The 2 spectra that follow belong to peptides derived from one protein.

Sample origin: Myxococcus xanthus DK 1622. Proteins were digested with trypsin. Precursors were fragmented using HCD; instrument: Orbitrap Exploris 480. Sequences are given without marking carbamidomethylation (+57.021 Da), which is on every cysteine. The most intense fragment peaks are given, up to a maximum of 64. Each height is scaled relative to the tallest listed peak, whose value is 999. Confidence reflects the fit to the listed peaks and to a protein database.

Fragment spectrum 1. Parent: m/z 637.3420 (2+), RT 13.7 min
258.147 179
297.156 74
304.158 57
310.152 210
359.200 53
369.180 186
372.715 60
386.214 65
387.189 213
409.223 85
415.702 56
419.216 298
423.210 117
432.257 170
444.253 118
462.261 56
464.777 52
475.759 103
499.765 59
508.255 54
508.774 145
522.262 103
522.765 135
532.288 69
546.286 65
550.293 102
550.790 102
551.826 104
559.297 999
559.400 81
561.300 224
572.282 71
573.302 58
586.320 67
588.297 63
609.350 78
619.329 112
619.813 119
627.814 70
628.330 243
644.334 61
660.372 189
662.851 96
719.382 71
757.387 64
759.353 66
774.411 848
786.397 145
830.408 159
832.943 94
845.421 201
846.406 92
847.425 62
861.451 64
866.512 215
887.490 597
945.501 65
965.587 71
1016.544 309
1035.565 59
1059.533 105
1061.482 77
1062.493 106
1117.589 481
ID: GVTEINVEKER, probability 99%
Ions assigned: 559.297 (y9^2) | 774.411 (y6) | 887.490 (y7) | 1117.589 (y9) | 1016.544 (y8) | 628.330 (prec-H2O^2) | 561.300 (y4) | 387.189 (b4) | 660.372 (y5) | 369.180 (b4-H2O) | 258.147 (b3) | 432.257 (y3) | 508.774 (y8^2) | 444.253 (y7^2) | 550.790 (y9-NH3^2) | 550.293 (b10^2) | 757.387 (y6-NH3) | 499.765 (y8-H2O^2) | 304.158 (y2)
Apparently also in the isolation window: TAHVHVVLAEAK (2+), giving 310.152 (b3) | 409.223 (b4) | 866.512 (y8) | 965.587 (y9)

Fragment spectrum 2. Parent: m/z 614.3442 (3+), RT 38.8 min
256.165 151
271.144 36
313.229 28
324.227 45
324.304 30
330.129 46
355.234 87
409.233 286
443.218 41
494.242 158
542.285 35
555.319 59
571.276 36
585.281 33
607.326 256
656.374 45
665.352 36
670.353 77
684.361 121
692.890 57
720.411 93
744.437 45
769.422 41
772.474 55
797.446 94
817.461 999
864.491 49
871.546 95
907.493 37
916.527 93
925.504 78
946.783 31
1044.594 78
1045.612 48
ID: AALVAEELQVPLLTMSR, probability 99%
Ions assigned: 817.461 (y7) | 409.233 (y7^2) | 607.326 (y5) | 494.242 (y4) | 256.165 (b3) | 684.361 (b7) | 797.446 (b8) | 720.411 (y6) | 916.527 (y8) | 355.234 (b4) | 1044.594 (y9) | 925.504 (b9) | 555.319 (b6) | 330.129 (int(AEE)) | 324.227 (int(PLL)) | 443.218 (int(AEEL)) | 907.493 (b9-H2O)

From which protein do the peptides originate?
Conserved domain protein (MXAN_0751, Q1DEA6).

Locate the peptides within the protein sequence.
AALVAEELQVPLLTMSR (374-390), GVTEINVEKER (704-714).

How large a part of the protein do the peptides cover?
Coverage: 28 of 726 residues, 4%.